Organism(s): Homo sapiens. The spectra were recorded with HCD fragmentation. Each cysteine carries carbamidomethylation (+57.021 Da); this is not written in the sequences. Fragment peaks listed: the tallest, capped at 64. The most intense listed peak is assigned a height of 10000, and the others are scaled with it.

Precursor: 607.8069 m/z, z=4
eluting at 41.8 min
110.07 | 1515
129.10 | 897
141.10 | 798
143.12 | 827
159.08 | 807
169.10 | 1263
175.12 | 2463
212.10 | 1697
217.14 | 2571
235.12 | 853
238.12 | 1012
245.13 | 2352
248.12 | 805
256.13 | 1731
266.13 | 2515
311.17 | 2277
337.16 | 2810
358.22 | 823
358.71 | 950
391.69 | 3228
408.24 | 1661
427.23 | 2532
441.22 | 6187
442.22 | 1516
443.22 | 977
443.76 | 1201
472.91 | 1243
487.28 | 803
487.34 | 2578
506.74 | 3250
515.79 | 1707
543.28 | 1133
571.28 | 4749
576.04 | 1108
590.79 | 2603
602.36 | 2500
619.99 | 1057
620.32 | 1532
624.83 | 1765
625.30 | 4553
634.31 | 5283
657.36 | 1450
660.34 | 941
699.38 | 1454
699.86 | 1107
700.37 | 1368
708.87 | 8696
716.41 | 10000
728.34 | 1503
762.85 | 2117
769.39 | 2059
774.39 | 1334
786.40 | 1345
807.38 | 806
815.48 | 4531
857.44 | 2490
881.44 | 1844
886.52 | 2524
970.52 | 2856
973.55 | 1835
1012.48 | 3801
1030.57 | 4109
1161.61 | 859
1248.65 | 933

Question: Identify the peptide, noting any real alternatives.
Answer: GAHAPHPNVMPASMGSAVNDALKR
Probability: 0.99

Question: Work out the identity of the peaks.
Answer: 110.07 immonium H; 141.10 int. AP-CO; 159.08 int. AS; 169.10 int. AP; 175.12 y1; 212.10 int. PN; 235.12 int. PH; 238.12 int. PAS-H2O; 248.12 b3-H2O; 256.13 int. PAS; 266.13 b3; 311.17 int. PNV; 337.16 b4; 358.71 y6^2; 391.69 b8^2; 408.24 y7^2; 441.22 b9^2; 443.22 int. HAPH; 443.76 y8^2; 472.91 y14^3; 487.28 y9^2; 487.34 y4; 506.74 b10^2; 515.79 y10^2; 543.28 a6; 571.28 b6; 590.79 b12^2; 602.36 y5; 619.99 y18^3; 620.32 y18^3+i; 624.83 y12^2; 625.30 b13-H2O^2; 634.31 b13^2; 660.34 y13^2; 699.38 y6-NH3; 699.86 y14-H2O^2; 708.87 y14^2; 716.41 y6; 728.34 b15^2; 762.85 b16-H2O^2; 774.39 y15^2; 807.38 b17^2; 815.48 y7; 881.44 b9; 886.52 y8; 973.55 y9; 1012.48 b10; 1030.57 y10; 1161.61 y11; 1248.65 y12

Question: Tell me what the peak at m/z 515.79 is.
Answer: m/z 515.79: y10^2, the last 10 residues (GSAVNDALKR), charge 2+.

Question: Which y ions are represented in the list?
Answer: y1, y4, y5, y6, y7, y8, y9, y10, y11, y12, y13, y14, y15 and y18.

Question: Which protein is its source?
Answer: Homeobox protein Meis2 (MEIS2, O14770), residues 52 to 75.